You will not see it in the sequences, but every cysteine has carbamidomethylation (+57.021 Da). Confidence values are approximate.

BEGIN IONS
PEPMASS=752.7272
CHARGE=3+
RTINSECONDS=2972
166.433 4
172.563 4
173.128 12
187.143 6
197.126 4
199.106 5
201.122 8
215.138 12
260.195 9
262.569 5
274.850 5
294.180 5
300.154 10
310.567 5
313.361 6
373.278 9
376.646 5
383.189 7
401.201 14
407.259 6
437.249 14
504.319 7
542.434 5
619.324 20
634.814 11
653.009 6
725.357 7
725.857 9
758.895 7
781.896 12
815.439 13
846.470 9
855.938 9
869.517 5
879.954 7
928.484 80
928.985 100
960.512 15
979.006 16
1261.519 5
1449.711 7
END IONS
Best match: ADITPELQAHLRYPEDLFK (high, 90%)
Elemental formula: C103H158N26O31; Monoisotopic mass: 2255.1586 Da; Precursor error: +0.5 ppm; Backbone bonds with an ion: 7 of 18; Organism: Mycolicibacterium smegmatis; Residues the ladder does not order: A1-I3, Q8-D16, F18-K19
Identified fragments: 294.180 (y2), 300.154 (b3), 383.189 (b4-H2O), 401.201 (b4), 407.259 (y3), 653.009 (y16^3), 758.895 (y12^2), 815.439 (y13^2), 879.954 (y14^2), 928.484 (y15^2), 928.985 (y15^2+i), 979.006 (y16^2)

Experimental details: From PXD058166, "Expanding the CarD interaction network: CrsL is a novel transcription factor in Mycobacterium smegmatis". The analysed material came from Mycolicibacterium smegmatis. Enzyme: trypsin. Fragmentation by HCD; spectra measured on Orbitrap Fusion Lumos.